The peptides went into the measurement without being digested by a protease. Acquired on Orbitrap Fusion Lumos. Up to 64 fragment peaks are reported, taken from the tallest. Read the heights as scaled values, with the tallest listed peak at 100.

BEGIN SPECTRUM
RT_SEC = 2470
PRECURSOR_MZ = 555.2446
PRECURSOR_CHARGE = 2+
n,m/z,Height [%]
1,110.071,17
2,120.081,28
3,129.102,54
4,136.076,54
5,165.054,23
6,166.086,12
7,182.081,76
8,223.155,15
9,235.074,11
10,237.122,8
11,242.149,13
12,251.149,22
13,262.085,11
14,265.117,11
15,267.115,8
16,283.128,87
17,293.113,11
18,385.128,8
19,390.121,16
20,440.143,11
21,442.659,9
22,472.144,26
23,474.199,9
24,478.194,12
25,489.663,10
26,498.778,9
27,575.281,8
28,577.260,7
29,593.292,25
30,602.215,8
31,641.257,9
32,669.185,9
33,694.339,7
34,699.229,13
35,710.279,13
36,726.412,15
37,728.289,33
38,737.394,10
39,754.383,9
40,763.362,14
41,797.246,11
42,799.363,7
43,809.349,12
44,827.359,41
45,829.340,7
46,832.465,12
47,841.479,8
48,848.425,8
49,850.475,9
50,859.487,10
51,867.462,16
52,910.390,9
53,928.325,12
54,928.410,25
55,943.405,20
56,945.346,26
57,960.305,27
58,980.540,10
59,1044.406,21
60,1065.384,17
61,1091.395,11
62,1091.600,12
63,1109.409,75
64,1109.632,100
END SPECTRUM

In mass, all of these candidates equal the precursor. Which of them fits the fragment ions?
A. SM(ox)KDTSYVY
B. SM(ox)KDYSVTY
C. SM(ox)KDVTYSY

SM(ox)KDYSVTY, candidate B.

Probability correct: 0.99
Identified fragments:
182.081,y1
283.128,y2
235.074,b2
478.194,b4
641.257,b5
728.289,b6
827.359,b7
928.410,b8
265.117,y2-H2O
577.260,b5-CH4SO
710.279,b6-H2O
763.362,b7-CH4SO
809.349,b7-H2O
910.390,b8-H2O
799.363,a7
136.076,imm(Y)